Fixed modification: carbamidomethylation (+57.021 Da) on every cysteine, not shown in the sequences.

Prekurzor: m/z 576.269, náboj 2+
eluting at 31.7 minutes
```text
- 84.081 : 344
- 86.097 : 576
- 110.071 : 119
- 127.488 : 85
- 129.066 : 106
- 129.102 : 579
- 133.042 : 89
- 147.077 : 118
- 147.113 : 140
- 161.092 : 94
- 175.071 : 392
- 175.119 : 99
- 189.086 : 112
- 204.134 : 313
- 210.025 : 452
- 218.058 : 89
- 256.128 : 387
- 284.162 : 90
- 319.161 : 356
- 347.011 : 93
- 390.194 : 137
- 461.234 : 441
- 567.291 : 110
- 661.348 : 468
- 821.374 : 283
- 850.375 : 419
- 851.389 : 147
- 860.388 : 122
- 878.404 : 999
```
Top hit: SSVGCTVAAN[+0.9840]GK (0.99)
Monoisotopic mass: 1150.5288 Da
Bond coverage: 9 of 11
Species: Drosophila melanogaster
Observed mass: 1150.523 Da
Order taken from the database: T6-V7
Annotated peaks: 147.113 y1; 204.134 y2; 319.161 y3; 390.194 y4; 461.234 y5; 661.348 y7; 821.374 y8; 878.404 y9; 175.071 b2; 129.102 y1-H2O; 860.388 y9-H2O; 256.128 b3-H2O; 147.077 a2; 218.058 int. GC; 84.081 imm(K-NH3); 133.042 imm(C(cam))

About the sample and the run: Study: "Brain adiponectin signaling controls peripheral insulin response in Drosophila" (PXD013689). Sample species: Drosophila melanogaster. Sample details: material: whole larvae lysate; extract: anti-Myc immunoprecipitation. The digest was prepared with trypsin. Data acquired on Q Exactive.